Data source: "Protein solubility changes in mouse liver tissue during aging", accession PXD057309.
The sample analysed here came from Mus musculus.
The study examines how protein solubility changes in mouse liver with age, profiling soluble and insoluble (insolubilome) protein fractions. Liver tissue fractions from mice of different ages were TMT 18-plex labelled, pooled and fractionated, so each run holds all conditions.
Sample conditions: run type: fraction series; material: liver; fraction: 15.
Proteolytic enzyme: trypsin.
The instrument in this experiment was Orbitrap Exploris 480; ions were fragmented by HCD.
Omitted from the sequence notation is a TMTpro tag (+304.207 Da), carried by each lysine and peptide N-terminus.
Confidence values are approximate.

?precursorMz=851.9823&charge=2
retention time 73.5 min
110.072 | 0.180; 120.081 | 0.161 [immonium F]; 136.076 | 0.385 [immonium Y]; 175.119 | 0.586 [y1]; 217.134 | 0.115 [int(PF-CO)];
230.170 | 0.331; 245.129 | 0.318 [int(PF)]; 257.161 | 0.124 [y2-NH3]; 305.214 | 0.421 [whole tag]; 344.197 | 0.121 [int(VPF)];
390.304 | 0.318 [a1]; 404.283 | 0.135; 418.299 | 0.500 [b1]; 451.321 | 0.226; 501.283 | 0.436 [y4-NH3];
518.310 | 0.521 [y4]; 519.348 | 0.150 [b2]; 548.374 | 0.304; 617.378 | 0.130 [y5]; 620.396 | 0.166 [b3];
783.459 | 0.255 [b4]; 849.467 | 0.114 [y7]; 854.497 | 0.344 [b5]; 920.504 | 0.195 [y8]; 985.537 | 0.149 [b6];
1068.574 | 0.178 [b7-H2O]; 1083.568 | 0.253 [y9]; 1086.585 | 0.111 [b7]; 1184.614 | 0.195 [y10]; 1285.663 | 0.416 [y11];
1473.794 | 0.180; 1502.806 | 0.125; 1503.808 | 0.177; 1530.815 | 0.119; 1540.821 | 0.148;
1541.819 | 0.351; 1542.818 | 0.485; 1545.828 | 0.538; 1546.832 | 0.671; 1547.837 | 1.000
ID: LTTYAMTVPFVR - 99%
Intensity explained: 57% | Source protein: Trifunctional enzyme subunit alpha, mitochondrial (Hadha, Q8BMS1) | Location: 268-279 | Protein's organism: Mus musculus | Residues the ladder does not order: P9-V11